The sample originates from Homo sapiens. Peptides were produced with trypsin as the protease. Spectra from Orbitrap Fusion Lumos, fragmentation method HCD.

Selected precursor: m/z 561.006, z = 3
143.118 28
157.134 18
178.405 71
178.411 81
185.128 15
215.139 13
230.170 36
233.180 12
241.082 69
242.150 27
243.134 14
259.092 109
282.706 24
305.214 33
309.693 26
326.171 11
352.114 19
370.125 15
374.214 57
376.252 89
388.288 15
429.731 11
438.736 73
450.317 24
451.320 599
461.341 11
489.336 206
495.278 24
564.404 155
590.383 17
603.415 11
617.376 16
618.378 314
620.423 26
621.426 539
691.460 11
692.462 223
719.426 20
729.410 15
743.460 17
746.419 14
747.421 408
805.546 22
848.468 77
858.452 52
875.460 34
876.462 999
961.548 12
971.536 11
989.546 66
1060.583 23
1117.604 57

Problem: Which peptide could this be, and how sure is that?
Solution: {"(tmtpro)-ALEEELAGLK(tmtpro)": 0.99}

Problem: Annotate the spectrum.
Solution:
y1+	451.320
y2+	564.404
y2++	282.706
y3+	621.426
y4+	692.462
y5+	805.546
b1+	376.252
b2+	489.336
b3+	618.378
b4+	747.421
b5+	876.462
b6+	989.546
b7+	1060.583
b8+	1117.604
y3-H2O+	603.415
b4-H2O+	729.410
b5-H2O+	858.452
b6-H2O+	971.536
a2+	461.341
a3+	590.383
a4+	719.426
a5+	848.468
a6+	961.548
internal LA-CO	157.134
internal LA	185.128
internal LE-CO	215.139
internal EE-H2O	241.082
internal LAG	242.150
internal LE	243.134
internal EE	259.092
cleaved tag	305.214

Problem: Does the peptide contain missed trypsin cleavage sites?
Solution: It has none.

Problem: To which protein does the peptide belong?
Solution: Structural maintenance of chromosomes protein 2 (SMC2, O95347), residues 697 to 706.